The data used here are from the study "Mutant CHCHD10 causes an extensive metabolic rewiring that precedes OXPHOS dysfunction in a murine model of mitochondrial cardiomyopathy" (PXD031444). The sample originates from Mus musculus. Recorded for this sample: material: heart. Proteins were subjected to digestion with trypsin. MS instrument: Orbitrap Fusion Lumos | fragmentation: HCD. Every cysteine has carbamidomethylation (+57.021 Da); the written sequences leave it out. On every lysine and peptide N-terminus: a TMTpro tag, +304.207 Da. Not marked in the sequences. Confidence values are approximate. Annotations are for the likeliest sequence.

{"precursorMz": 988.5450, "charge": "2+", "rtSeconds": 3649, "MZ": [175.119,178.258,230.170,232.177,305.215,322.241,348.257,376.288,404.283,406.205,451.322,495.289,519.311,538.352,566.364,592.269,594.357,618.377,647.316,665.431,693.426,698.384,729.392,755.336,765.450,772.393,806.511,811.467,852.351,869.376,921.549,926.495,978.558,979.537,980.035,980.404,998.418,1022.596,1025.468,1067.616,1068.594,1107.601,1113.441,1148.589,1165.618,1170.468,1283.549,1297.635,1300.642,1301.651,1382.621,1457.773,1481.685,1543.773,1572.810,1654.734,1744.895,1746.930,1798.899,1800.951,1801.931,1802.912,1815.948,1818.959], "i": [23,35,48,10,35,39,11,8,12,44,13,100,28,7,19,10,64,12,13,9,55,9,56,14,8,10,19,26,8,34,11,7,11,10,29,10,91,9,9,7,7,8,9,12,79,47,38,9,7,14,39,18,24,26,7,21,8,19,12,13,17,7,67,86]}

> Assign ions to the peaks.
| m/z | ion |
|---|---|
| 451.32 | y1 +K |
| 538.35 | y2 +S |
| 698.38 | y3 +C |
| 811.47 | y4 +L |
| 926.50 | y5 +D |
| 1457.77 | y9 |
| 729.39 | y9(2+) |
| 1572.81 | y10 +D |
| 404.28 | b1 +V |
| 519.31 | b2 +D |
| 618.38 | b3 +V |
| 765.45 | b4 +F |
| 921.55 | b5 +R |
| 1165.62 | b7 +ED |
| 1148.59 | b7-NH3 |
| 376.29 | a1 |
| 979.54 | prec-H2O(2+) |
| 980.04 | prec-NH3(2+) |
| 305.22 | whole tag |

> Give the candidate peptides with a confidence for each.
VDVFREDLCSK
Confidence: 0.99
Not ruled out: none close

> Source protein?
Proteasome activator complex subunit 1 (Psme1, P97371), residues 14 to 24.

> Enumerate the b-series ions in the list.
b1, b2, b3, b4, b5 and b7.

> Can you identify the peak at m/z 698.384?
m/z 698.384 represents y3, namely the last 3 residues (CSK), charge 1+.

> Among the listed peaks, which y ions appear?
y1, y2, y3, y4, y5, y9 and y10.